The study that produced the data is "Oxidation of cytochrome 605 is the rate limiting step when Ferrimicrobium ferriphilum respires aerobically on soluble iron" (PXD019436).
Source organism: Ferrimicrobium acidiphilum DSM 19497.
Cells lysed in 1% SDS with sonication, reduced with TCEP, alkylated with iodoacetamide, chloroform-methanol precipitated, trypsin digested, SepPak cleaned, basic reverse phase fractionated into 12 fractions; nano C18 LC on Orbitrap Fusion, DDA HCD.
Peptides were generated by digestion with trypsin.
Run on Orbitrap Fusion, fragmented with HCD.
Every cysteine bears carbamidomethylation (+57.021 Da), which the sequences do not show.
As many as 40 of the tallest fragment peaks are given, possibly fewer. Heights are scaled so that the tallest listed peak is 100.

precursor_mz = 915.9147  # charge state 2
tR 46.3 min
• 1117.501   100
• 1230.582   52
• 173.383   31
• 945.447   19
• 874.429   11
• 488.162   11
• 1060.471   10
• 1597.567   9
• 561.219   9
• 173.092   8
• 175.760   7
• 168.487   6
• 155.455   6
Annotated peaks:
945.447: y7
1060.471: y8
1117.501: y9
1230.582: y10
488.162: b5
173.092: a2
First choice: AEGDDLLGDAYEYLMR
Probability correct: 90%
Mods: none | Calculated mass: 1829.8142 Da | Error: +0.4 ppm | Bonds covered: 5 of 15 | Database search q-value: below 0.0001 | From protein: site-specific DNA-methyltransferase (adenine-specific) (hsdM, A0A0D8FU30) | Residues: 132-147 | Protein's organism: Ferrimicrobium acidiphilum | Measured neutral mass: 1829.815 Da